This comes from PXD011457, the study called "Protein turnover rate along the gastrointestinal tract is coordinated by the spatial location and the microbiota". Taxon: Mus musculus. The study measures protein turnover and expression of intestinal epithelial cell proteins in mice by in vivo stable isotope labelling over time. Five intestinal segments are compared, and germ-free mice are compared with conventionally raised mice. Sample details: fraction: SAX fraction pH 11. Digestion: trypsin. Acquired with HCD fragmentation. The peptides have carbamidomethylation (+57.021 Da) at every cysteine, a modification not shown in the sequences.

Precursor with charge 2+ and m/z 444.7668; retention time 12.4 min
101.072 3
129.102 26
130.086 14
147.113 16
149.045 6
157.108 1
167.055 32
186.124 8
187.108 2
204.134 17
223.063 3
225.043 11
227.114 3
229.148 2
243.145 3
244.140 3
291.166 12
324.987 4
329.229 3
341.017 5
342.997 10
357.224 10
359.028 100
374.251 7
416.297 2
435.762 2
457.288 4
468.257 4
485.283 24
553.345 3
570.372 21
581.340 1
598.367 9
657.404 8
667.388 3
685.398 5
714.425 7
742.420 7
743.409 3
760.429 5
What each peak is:
* 147.113 = y1 +K
* 204.134 = y2 +G
* 291.166 = y3 +S
* 244.140 = b2 +RS
* 357.224 = b3 +L
* 485.283 = b4 +Q
* 243.145 = b4 2+
* 598.367 = b5 +L
* 685.398 = b6 +S
* 742.420 = b7 +G
* 129.102 = y1-H2O
* 130.086 = y1-NH3
* 186.124 = y2-H2O
* 187.108 = y2-NH3
* 227.114 = b2-NH3
* 468.257 = b4-NH3
* 581.340 = b5-NH3
* 667.388 = b6-H2O
* 329.229 = a3
* 457.288 = a4
* 570.372 = a5
* 657.404 = a6
* 714.425 = a7
* 435.762 = parent-H2O 2+
* 101.072 = Imm-Q
Candidate: RSLQLSGK (99%)
Monoisotopic mass: 887.5189 Da; Error: +0.2 ppm; Explained intensity: 52%; Cleavages seen: 6 of 7; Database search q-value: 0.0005; Species: Mus musculus; Residues the ladder does not order: R1-S2